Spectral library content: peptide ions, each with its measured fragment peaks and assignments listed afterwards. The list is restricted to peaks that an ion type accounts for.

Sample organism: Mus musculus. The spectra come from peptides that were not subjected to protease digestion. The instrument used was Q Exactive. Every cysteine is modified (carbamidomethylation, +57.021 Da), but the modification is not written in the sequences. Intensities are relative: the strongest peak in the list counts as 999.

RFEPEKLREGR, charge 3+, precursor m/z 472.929
112.087	12	imm R-NH3
120.081	20	imm F
175.119	22	y1
232.140	21	y2
433.218	31	b3
659.309	26	b5
741.428	14	y6-NH3
758.460	57	y6
967.521	20	y8-NH3
984.555	67	y8
1113.596	15	y9
1157.643	11	a9
1185.624	19	b9
1260.667	73	y10
1416.767	999	p
Posterior probability: 99%